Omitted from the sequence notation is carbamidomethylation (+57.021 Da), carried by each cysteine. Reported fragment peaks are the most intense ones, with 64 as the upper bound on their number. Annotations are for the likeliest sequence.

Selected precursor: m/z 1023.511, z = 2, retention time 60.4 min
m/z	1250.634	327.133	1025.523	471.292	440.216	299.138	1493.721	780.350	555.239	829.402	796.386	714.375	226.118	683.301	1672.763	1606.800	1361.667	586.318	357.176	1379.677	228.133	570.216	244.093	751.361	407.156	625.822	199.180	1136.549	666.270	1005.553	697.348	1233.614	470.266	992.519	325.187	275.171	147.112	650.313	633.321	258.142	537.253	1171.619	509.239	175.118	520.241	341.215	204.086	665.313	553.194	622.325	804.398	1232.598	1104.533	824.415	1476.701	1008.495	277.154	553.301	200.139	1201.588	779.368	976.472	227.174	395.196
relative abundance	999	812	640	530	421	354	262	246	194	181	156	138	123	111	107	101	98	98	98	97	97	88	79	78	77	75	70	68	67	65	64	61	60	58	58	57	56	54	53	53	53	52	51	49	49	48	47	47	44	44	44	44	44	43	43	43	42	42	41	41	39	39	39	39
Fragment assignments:
y(1) 147.112
y(2) 275.171
y(4) 471.292
y(5) 586.318
y(6) 714.375
y(7) 829.402
y(9) 1025.523
y(11) 1250.634
y(11) 2+ 625.822
y(12) 1379.677
y(13) 1493.721
y(14) 1606.800
b(2) 327.133
b(3) 440.216
b(4) 553.301
b(6) 796.386
y(2)-NH3 258.142
y(6)-NH3 697.348
y(9)-NH3 1008.495
y(10)-NH3 1136.549
y(11)-NH3 1233.614
y(12)-H2O 1361.667
y(13)-NH3 1476.701
b(5)-NH3 650.313
a(2) 299.138
int II-CO 199.180
int IN-CO 200.139
int PQ 226.118
int II 227.174
int IN 228.133
int NE 244.093
int YI 277.154
int QPV 325.187
int IIN 341.215
int INE 357.176
int PVDQD 555.239
Peptide: YYIINEPQPVDQDPVQK
Probability: 99%
PTMs: none; Theoretical neutral mass: 2045.0106 Da; Intensity explained: 78%; Bond coverage: 12 of 16; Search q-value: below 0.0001; Organism: Nasonia vitripennis; Residues the ladder does not order: P7-Q8, P9-V10, P14-V15

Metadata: Source organism: Nasonia vitripennis. Digest: trypsin. Tandem mass spectra were obtained on Q Exactive HF.